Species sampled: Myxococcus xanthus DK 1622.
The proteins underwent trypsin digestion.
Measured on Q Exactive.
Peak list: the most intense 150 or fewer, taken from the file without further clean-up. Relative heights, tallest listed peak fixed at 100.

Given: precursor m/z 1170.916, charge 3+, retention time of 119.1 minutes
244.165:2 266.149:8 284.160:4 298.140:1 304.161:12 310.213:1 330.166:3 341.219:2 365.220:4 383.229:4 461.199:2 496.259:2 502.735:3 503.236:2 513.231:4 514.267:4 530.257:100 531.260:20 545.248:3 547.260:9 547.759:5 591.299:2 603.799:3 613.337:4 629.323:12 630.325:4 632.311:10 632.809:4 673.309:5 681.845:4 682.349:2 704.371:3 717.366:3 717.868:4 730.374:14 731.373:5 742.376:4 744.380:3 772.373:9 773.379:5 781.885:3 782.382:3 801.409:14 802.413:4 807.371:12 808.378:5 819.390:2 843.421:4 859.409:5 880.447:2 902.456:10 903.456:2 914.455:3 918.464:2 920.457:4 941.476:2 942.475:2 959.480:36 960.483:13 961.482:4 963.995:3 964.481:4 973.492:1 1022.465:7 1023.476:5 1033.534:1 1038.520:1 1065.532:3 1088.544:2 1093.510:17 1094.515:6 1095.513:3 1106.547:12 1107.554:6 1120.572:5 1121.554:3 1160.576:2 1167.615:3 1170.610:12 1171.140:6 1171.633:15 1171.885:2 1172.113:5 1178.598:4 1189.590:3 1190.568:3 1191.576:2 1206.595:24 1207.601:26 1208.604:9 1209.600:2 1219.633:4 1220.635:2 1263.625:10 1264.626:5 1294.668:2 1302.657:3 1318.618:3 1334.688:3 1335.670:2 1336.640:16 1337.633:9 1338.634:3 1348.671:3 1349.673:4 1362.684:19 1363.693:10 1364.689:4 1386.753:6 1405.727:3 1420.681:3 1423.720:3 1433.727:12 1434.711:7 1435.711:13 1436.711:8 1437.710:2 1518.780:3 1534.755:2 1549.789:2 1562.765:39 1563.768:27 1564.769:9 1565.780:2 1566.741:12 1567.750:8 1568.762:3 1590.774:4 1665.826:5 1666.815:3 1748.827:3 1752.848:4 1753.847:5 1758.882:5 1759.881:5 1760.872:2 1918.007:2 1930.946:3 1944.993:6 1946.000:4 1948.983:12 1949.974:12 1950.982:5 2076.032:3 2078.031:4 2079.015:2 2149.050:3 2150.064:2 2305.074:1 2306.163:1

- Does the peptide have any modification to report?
  Yes. Reportable: carbamidomethylation on C2.

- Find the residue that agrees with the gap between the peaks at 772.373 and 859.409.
  Taking the difference yields 87.036, in agreement with serine (S), residue mass 87.032.

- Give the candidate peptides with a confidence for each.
  RC(+57.02)EVQVSYAIGVAEPVSVMVETFGTATVPEER
Assignment confidence: very strong, 99%
Close rivals: none close

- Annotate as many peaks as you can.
  internal PVS-H2O 266.149 | internal PVS 284.160 | internal AEP 298.140 | y2+ 304.161 | internal VET 330.166 | internal AIGV 341.219 | internal PVSV 383.229 | b8-H2O++ 502.735 | b8-H2O++ isotope 503.236 | y4-NH3+ 513.231 | internal PVSVM 514.267 | y4+ 530.257 | y4+ isotope 531.260 | b4+ 545.248 | b9++ 547.260 | b9++ isotope 547.759 | b10++ 603.799 | internal PVSVMV 613.337 | y5+ 629.323 | y5+ isotope 630.325 | b11++ 632.311 | b11++ isotope 632.809 | b5+ 673.309 | b12++ 681.845 | b12++ isotope 682.349 | b13++ 717.366 | b13++ isotope 717.868 | y6+ 730.374 | y6+ isotope 731.373 | a6+ 744.380 | b6+ 772.373 | b6+ isotope 773.379 | b14++ 781.885 | b14++ isotope 782.382 | y7+ 801.409 | y7+ isotope 802.413 | b7+ 859.409 | y8+ 902.456 | y8+ isotope 903.456 | b17-H2O++ 914.455 | y9-H2O+ 941.476 | y9-H2O+ isotope 942.475 | y9+ 959.480 | y9+ isotope 960.483 | y9+ 2nd isotope 961.482 | b18-H2O++ 963.995 | b18-NH3++ 964.481 | b8+ 1022.465 | b8+ isotope 1023.476 | b19++ 1038.520 | y30+++ 1065.532 | y10-H2O+ 1088.544 | b9+ 1093.510 | b9+ isotope 1094.515 | b9+ 2nd isotope 1095.513 | y10+ 1106.547 | y10+ isotope 1107.554 | a10+ 1178.598 | y11-NH3+ 1190.568 | y11-NH3+ isotope 1191.576 | b10+ 1206.595 | y11+ 1207.601 | y11+ isotope 1208.604 | y11+ 2nd isotope 1209.600 | b11+ 1263.625 | b11+ isotope 1264.626 | y12-H2O+ 1318.618 | a12+ 1334.688 | y12+ 1336.640 | y12+ isotope 1337.633 | y12+ 2nd isotope 1338.634 | b12+ 1362.684 | b12+ isotope 1363.693 | b12+ 2nd isotope 1364.689 | a13+ 1405.727 | b13+ 1433.727 | y13+ 1435.711 | y13+ isotope 1436.711 | y13+ 2nd isotope 1437.710 | b14+ 1562.765 | b14+ isotope 1563.768 | b14+ 2nd isotope 1564.769 | b14+ 3rd isotope 1565.780 | y14+ 1566.741 | y14+ isotope 1567.750 | y14+ 2nd isotope 1568.762 | y15+ 1665.826 | y15+ isotope 1666.815 | y16+ 1752.848 | y16+ isotope 1753.847 | b16+ 1758.882 | b16+ isotope 1759.881 | b16+ 2nd isotope 1760.872 | y18-H2O+ 1930.946 | b18+ 1944.993 | b18+ isotope 1946.000 | y18+ 1948.983 | y18+ isotope 1949.974 | y18+ 2nd isotope 1950.982 | b19+ 2076.032 | y19+ 2078.031 | y20+ 2149.050 | y20+ isotope 2150.064